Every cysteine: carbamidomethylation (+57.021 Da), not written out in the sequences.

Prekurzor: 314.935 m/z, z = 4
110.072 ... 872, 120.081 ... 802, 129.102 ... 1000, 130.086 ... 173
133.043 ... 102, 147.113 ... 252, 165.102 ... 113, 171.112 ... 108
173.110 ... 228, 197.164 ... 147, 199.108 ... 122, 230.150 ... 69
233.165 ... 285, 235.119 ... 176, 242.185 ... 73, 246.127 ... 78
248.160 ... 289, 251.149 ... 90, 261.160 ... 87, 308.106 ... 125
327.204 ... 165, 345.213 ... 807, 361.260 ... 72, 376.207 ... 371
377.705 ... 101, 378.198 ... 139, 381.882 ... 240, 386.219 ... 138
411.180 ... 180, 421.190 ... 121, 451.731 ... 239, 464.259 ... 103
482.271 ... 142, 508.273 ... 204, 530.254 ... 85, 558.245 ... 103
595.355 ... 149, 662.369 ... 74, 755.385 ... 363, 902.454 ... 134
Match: IKLFCLHPTK
How sure: very high, 99%
Chemical formula: C59H97N15O13S
Bond coverage: 9 of 9
Source protein: Ubiquitin carboxyl-terminal hydrolase 47 (USP47, Q96K76)
Position in protein: 609-618
Precursor neutral mass: 1255.711 Da
Order not shown by the fragments: none
Fragment annotation: 110.072 imm. H; 120.081 imm. F; 129.102 y1-H2O; 130.086 y1-NH3; 133.043 imm. C(cam); 147.113 y1; 171.112 int PT-CO; 173.110 y3++; 199.108 int PT; 230.150 y2-H2O; 233.165 int LF-CO; 235.119 int HP; 242.185 b2; 248.160 y2; 251.149 int LH; 261.160 int LF; 308.106 int FC; 327.204 y3-H2O; 345.213 y3; 378.198 y6++; 381.882 y9+++; 411.180 int CLH; 421.190 int LFC; 451.731 y7++; 464.259 y4-H2O; 482.271 y4; 508.273 y8++; 558.245 int FCLH; 595.355 y5; 662.369 b5; 755.385 y6; 902.454 y7

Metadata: The sample was prepared from Homo sapiens. Recorded for this sample: extract: whole proteome; method: triplex SILAC (light/medium/heavy), basic reversed-phase fractionation, Q Exactive; silac mix: light DMSO, medium lenalidomide 1 uM, heavy lenalidomide 10 uM; fraction: 02. Digestion was done with trypsin. Method used for fragmentation: HCD.